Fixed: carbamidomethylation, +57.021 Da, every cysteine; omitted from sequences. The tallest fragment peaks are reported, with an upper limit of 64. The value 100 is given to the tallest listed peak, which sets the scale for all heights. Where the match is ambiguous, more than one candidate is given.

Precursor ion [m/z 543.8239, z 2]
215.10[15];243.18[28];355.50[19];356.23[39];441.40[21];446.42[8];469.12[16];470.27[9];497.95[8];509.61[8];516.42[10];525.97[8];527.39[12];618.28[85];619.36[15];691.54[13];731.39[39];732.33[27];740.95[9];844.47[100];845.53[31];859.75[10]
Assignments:
844.47 → y8
618.28 → y6
731.39 → y7
356.23 → b3
845.53 → y8 M+1
243.18 → b2
441.40 → a4
469.12 → b4
215.10 → a2
619.36 → y6 M+1
446.42 → y4
525.97 → b5
Ranked matches:
1. LELLGDSVLK - 99%
Chemical formula: C49H87N11O16
Mass error: +0.0 ppm
Explained intensity: 76%
Bond coverage: 5 of 9
Observed mass: 1085.633 Da
Order not shown by the fragments: L1-E2, S7-K10

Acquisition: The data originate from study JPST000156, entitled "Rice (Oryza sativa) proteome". The sample derives from Oryza sativa. Conditions of this sample: material: undifferentiated cultured cells; extract: tryptic digest. Protein cleavage by trypsin. MS instrument: LTQ Orbitrap. The fragment scans are low resolution (about ±0.5 m/z).